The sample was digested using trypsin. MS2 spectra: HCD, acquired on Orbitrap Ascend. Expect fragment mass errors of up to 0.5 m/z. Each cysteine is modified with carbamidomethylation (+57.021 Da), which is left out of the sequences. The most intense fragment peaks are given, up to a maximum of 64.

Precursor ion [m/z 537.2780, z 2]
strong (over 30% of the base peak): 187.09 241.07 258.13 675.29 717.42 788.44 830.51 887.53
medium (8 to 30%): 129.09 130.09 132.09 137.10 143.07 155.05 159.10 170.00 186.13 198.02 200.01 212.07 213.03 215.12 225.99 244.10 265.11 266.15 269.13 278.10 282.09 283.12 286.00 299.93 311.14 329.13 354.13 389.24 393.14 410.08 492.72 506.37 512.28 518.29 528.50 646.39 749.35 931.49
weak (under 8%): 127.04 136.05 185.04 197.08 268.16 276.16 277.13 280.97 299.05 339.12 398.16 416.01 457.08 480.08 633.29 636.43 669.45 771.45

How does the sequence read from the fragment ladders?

The precursor m/z of 537.2780 at charge 2+ translates to a neutral mass of 1072.541 Da.

y series, reading in from the C-terminus, initial value water plus a proton (19.018):
y? 155.05: +136.03 = an open gap
y? 283.12: +128.07 = K/Q
y? 398.16: +115.04 = D
y? 512.28: +114.12 = N
y? 675.29: +163.01 = Y
y? 788.44: +113.15 = L/I
y? 887.53: +99.09 = V
Difference between MH+ and the last y ion: 186.02 = W

From these steps alone: WVLYND(K/Q)[gap 136.03]. L is written for L/I.

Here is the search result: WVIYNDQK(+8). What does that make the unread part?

The gap of 136.03 is K(+8), calculated 136.109.
Total: 1072.543 Da calculated, 1072.541 Da from the precursor.

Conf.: confident, 99%
Peaks accounted for: 788.44 -> y6 | 258.13 -> a2 | 675.29 -> y5 | 887.53 -> y7 | 528.50 -> precursor-H2O^2+ | 266.15 -> y2-NH3 | 512.28 -> y4 | 137.10 -> y1-H2O | 283.12 -> y2 | 155.05 -> y1 | 265.11 -> y2-H2O | 771.45 -> y6-NH3 | 398.16 -> y3 | 136.05 -> immonium Y | 268.16 -> b2-H2O